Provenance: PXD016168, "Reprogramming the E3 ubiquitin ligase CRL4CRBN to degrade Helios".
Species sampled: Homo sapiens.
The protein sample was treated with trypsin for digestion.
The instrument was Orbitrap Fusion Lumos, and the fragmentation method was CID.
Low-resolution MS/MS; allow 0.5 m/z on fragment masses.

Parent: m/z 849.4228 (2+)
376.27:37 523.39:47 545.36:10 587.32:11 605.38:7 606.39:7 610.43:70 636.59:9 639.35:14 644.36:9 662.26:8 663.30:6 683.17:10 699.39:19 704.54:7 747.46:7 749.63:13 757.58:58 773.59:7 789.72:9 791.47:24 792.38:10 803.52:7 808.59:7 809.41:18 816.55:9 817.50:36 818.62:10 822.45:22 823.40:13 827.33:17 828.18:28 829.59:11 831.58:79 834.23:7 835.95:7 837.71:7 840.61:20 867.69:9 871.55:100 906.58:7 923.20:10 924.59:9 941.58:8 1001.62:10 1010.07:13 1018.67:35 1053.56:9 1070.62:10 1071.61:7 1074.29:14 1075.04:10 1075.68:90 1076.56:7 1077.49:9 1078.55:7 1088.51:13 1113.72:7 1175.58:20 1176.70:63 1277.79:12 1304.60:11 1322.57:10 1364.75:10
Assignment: FGESTTGFNFSFK(tmt)
Certainty: 99%
Modifications: a TMT 6/10/11-plex tag on K13
Mass error: +0.6 ppm
Share of listed intensity explained: 58%
Cleavages seen: 11 of 12
From protein: E3 SUMO-protein ligase RanBP2 (RANBP2, P49792)
Residues: 2260-2272
Species: Homo sapiens
Observed mass: 1696.831 Da
Annotation:
376.27 37 y1+
523.39 47 y2+
545.36 10 ?
587.32 11 ?
605.38 7 b6-H2O+
606.39 7 ?
610.43 70 y3+
636.59 9 ?
639.35 14 y9++
644.36 9 ?
662.26 8 b7-H2O+
663.30 6 ?
683.17 10 y10++
699.39 19 ?
704.54 7 ?
747.46 7 y11++
749.63 13 ?
757.58 58 y4+
773.59 7 ?
789.72 9 ?
791.47 24 ?
792.38 10 ?
803.52 7 ?
808.59 7 ?
809.41 18 b8-H2O+
816.55 9 ?
817.50 36 ?
818.62 10 ?
822.45 22 ?
823.40 13 ?
827.33 17 b8+
828.18 28 ?
829.59 11 ?
831.58 79 ?
834.23 7 ?
835.95 7 ?
837.71 7 ?
840.61 20 prec-H2O++
867.69 9 ?
871.55 100 y5+
906.58 7 ?
923.20 10 ?
924.59 9 ?
941.58 8 b9+
1001.62 10 y6-NH3+
1010.07 13 ?
1018.67 35 y6+
1053.56 9 ?
1070.62 10 ?
1071.61 7 ?
1074.29 14 ?
1075.04 10 ?
1075.68 90 y7+
1076.56 7 y7+ isotope
1077.49 9 ?
1078.55 7 ?
1088.51 13 b10+
1113.72 7 ?
1175.58 20 b11+
1176.70 63 y8+
1277.79 12 y9+
1304.60 11 b12-H2O+
1322.57 10 b12+
1364.75 10 y10+